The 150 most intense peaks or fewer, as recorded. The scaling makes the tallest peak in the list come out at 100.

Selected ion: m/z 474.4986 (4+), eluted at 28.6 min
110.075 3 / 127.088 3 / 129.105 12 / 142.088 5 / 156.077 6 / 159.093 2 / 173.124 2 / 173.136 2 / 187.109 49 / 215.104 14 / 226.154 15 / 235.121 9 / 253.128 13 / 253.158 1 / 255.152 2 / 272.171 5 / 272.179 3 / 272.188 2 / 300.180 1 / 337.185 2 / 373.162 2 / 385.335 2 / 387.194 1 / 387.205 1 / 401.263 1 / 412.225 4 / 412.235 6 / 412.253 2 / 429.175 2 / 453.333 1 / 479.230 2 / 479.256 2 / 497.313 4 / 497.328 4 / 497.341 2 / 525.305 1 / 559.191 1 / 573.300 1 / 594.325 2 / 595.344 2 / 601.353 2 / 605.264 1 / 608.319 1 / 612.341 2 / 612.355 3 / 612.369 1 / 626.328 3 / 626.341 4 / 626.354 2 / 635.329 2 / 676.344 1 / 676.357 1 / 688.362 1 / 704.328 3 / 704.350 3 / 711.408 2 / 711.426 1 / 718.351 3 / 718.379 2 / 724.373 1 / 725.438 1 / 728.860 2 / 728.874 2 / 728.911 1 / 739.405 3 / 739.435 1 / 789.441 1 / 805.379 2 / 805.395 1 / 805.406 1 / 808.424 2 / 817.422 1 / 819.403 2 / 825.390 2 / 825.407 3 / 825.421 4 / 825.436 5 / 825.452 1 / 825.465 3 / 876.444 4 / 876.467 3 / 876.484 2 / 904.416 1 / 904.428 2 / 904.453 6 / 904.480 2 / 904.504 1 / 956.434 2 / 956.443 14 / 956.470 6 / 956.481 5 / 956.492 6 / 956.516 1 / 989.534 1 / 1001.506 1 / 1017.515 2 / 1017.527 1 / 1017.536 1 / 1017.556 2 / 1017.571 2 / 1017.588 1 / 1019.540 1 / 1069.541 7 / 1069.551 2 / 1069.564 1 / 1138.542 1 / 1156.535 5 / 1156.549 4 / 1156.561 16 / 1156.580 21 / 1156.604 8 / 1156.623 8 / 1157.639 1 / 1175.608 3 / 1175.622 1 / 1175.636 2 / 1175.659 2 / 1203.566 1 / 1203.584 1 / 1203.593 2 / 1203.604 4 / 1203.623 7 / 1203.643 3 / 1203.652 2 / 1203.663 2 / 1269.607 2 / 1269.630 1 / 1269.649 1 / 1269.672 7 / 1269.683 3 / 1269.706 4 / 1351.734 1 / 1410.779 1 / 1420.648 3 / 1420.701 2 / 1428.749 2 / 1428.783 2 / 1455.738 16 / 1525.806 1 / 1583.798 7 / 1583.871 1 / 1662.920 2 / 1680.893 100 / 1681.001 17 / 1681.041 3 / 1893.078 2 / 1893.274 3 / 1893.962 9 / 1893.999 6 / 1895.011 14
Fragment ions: 156.077 y1+ +H, 253.128 y2+ +P, 724.373 y6+, 825.421 y7+ +T, 956.470 y8+ +M, 1069.541 y9+ +I, 1156.580 y10+ +S, 1269.672 y11+ +I, 635.329 y11++, 1455.738 y12+ +W, 1680.893 y14+ +PK, 215.104 b2+ +DV, 626.328 b5+ +PKW, 739.405 b6+ +I, 728.874 b12++, 235.121 y2-H2O+, 608.319 b5-H2O+, 808.424 b7-H2O+, 1525.806 b13-H2O+, 187.109 a2+, 226.154 internal PK, 387.205 internal WIS, 412.235 internal PKW, 725.438 internal PKWISI, 159.093 Imm-W
Likeliest peptide: DVPKWISIMTERSVPH (0.90)
Elemental formula: C85H135N23O24S; Calculated monoisotopic mass: 1893.9771 Da; Precursor error: -6.2 ppm; Backbone bonds with an ion: 11 of 15; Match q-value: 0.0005

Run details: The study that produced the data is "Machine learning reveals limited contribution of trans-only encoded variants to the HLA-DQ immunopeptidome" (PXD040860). The sample analysed here came from Homo sapiens. HLA-DQ-bound peptides were purified with an HLA-DQ-specific antibody from 16 HLA-homozygous B lymphoblastoid cell lines covering 14 frequent HLA-DQ molecules. The data were used to train and evaluate a peptide presentation predictor and to test whether trans-only HLA-DQ alpha/beta variants contribute to the HLA-DQ immunopeptidome. Each cell line's eluate was fractionated by reversed-phase HPLC, and each fraction was run separately. Sample details: run type: fraction series; strain: IHW09090; material: HLA-homozygous B lymphoblastoid cells; medium: RPMI with 15% fetal bovine serum and sodium pyruvate; extract: HLA-DQ-bound peptides (SPVL3 antibody affinity eluate); fraction: RP-HPLC fraction 24. Sample preparation did not include digestion with a protease. Instrument: TripleTOF 5600.